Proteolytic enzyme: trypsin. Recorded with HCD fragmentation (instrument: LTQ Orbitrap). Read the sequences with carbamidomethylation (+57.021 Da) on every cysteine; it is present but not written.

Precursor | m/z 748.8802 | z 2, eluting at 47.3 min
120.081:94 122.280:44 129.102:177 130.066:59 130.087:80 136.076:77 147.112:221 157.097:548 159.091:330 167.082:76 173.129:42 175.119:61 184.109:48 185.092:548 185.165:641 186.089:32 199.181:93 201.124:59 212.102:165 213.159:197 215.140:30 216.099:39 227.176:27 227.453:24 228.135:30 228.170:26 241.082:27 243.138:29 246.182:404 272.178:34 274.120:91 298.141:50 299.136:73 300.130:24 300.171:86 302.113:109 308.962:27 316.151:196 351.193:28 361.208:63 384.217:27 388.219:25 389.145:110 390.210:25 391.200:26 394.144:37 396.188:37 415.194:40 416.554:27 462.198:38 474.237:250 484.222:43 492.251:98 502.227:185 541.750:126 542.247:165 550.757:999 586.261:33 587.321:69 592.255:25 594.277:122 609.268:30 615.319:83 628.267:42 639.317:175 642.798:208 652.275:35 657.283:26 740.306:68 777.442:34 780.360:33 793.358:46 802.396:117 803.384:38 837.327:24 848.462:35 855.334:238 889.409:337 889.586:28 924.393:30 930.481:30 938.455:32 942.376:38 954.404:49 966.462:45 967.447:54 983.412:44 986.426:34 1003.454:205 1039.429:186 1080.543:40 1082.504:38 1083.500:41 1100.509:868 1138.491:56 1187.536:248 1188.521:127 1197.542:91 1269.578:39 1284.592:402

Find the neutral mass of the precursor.
M = (m/z − 1.00728) × 2 = 1495.746 Da.

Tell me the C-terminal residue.
K (lysine).

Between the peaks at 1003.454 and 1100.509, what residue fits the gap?
Peak-to-peak difference 97.055; matches proline (P), residue mass 97.053.

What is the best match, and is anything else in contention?
LVPSPNSYFMDVK (confidence 99%)

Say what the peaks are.
147.112 is y1, 246.182 is y2, 361.208 is y3, 492.251 is y4, 639.317 is y5, 889.409 is y7, 1003.454 is y8, 502.227 is y8++, 1100.509 is y9, 550.757 is y9++, 1187.536 is y10, 594.277 is y10++, 1284.592 is y11, 642.798 is y11++, 213.159 is b2, 129.102 is y1-H2O, 130.087 is y1-NH3, 228.170 is y2-H2O, 474.237 is y4-H2O, 986.426 is y8-NH3, 1082.504 is y9-H2O, 541.750 is y9-H2O++, 542.247 is y9-NH3++, 185.165 is a2, 157.097 is int. PS-CO, 167.082 is int. PS-H2O, 184.109 is int. PN-CO, 185.092 is int. PS, 212.102 is int. PN, 299.136 is int. SPN, 394.144 is int. FMD, 396.188 is int. PSPN, 462.198 is int. PNSY, 609.268 is int. PNSYF, 740.306 is int. PNSYFM, 120.081 is imm(F), 136.076 is imm(Y), 1083.500 is y9-H2O M+1